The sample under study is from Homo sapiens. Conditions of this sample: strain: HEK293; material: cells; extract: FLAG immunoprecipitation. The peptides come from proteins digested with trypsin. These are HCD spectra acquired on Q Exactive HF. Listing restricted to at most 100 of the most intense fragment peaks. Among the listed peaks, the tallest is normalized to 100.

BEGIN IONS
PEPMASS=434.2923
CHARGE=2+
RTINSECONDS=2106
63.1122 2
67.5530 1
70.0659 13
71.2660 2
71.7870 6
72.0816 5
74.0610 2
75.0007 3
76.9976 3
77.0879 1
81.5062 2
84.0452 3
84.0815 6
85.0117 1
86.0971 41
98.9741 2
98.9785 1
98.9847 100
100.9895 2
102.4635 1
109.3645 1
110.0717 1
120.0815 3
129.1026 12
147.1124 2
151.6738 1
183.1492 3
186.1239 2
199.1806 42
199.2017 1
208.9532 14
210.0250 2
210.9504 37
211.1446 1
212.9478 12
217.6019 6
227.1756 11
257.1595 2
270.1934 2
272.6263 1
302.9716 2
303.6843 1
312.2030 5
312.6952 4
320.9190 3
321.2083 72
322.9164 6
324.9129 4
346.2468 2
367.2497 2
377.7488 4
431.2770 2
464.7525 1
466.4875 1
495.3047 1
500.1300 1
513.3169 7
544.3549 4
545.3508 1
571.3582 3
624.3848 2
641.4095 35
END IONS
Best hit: LLPLRQK, probability 0.45; alternatively LIPLRQK, probability 0.45
I/L variants: identical fragment masses.
Measured neutral mass: 866.570 Da
Peak identities (top candidate): [(147.11, "y1"), (431.28, "y3"), (544.35, "y4"), (641.41, "y5"), (321.21, "y5++"), (377.75, "y6++"), (227.18, "b2"), (129.10, "y1-H2O"), (257.16, "y2-H2O"), (624.38, "y5-NH3"), (312.70, "y5-NH3++"), (199.18, "a2"), (183.15, "internal LP-CO"), (211.14, "internal LP"), (270.19, "internal LR"), (495.30, "internal PLRQ"), (70.07, "imm. P"), (84.05, "imm. Q-NH3"), (84.08, "imm. K-NH3"), (86.10, "imm. L/I")]